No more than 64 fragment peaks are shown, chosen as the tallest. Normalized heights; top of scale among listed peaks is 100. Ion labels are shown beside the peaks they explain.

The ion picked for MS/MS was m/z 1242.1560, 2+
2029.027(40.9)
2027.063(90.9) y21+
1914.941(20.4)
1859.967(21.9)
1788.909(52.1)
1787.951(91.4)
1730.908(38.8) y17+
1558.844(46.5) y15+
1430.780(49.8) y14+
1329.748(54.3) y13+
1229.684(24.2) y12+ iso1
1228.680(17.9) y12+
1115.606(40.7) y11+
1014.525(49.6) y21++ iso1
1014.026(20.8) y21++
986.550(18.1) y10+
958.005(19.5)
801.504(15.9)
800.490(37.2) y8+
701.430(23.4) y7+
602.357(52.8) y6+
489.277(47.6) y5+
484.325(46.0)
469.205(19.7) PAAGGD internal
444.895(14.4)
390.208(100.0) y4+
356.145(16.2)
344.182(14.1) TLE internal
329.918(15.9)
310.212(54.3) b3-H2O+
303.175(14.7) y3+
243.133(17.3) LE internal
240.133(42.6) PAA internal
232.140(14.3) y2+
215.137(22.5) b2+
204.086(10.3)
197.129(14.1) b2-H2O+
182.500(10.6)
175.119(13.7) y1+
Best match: LTLEPAAGGDQTTLEADVVLVSAGR
Est. probability: 0.99
Other contenders: -
Mods: none
Formula: C106H179N29O39
Calculated monoisotopic mass: 2482.2915 Da
Precursor mass error: +2.4 ppm
Share of listed intensity explained: 71%
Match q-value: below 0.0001
Residues whose order the peaks leave open: L1-T2, L3-E4, P5-G8, G9-D10, A16-D17

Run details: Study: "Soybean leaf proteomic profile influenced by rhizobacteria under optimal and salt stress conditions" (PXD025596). The sample derives from Glycine max. Sample conditions: material: leaf; setting: growth chamber, vermiculite; time: 28 days after planting. Digestion was done with trypsin. MS/MS acquired on Q Exactive HF.